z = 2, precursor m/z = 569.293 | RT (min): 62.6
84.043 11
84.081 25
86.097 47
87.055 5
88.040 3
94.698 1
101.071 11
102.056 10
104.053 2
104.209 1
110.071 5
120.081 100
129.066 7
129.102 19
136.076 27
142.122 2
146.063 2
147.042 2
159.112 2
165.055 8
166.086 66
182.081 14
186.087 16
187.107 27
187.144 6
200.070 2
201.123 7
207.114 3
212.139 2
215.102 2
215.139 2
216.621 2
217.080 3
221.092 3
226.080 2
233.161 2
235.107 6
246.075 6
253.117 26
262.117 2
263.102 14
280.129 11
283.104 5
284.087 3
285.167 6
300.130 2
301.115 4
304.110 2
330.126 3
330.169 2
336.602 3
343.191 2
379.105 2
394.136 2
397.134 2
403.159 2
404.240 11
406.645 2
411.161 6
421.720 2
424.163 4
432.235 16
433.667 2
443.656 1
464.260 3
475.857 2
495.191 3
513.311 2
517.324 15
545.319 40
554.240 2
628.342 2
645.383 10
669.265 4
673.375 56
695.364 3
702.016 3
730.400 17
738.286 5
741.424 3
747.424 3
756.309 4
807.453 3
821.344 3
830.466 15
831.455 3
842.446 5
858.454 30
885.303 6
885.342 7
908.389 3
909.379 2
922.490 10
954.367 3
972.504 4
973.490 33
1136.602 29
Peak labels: 166.086 (y1), 280.129 (y2), 285.167 (b2), 432.235 (b3), 545.319 (b4), 673.375 (b5), 730.400 (b6), 858.454 (b7), 972.504 (b8), 262.117 (y2-18), 263.102 (y2-17), 404.240 (a3), 517.324 (a4), 645.383 (a5), 830.466 (a7), 186.087 (int QG), 300.130 (int GQN), 86.097 (immonium L/I), 87.055 (immonium N), 101.071 (immonium Q), 120.081 (immonium F)
Sequence: RQFLQGQNF
Estimated confidence: 99%
Modified residues: none
Calculated monoisotopic mass: 1136.5727 Da
Cleavages seen: 7 of 8
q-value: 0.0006
Species: Homo sapiens
Residues whose order the peaks leave open: R1-Q2

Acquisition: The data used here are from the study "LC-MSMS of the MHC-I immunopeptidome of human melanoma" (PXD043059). In terms of species, the sample is from Homo sapiens. Sample conditions: extract: MHC class I immunoprecipitated peptides. Sample preparation did not include digestion with a protease. Instrument used: orbitrap.